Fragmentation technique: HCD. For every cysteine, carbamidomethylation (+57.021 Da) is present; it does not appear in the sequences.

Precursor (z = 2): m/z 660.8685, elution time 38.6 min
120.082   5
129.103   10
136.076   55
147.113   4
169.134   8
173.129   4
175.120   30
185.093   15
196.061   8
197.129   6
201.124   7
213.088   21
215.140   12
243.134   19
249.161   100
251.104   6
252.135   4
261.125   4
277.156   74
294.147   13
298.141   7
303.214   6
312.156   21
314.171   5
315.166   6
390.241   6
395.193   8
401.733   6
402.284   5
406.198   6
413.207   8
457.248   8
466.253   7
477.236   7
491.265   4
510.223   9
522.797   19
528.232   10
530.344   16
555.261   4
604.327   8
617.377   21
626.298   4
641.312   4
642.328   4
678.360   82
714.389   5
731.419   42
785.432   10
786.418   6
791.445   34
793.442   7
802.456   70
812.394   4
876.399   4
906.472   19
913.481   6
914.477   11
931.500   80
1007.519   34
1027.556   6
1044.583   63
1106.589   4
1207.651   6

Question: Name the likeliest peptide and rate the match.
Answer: IYIEANSGAVKR (99%)

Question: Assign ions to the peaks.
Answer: 175.120 y1, 303.214 y2, 402.284 y3, 530.344 y5, 617.377 y6, 731.419 y7, 802.456 y8, 401.733 y8++, 931.500 y9, 466.253 y9++, 1044.583 y10, 522.797 y10++, 1207.651 y11, 604.327 y11++, 277.156 b2, 390.241 b3, 714.389 y7-NH3, 785.432 y8-NH3, 913.481 y9-H2O, 914.477 y9-NH3, 457.248 y9-H2O++, 1027.556 y10-NH3, 249.161 a2, 215.140 internal IE-CO, 243.134 internal IE, 314.171 internal IEA, 315.166 internal SGAV, 406.198 internal YIE, 477.236 internal YIEA, 136.076 imm(Y)

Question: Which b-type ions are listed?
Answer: b2 and b3.

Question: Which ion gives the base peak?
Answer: m/z 249.161 is assigned as a2, that is, the first 2 residues (IY), charge 1+, minus CO.

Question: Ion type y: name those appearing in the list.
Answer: y1, y2, y3, y5, y6, y7, y8, y9, y10 and y11.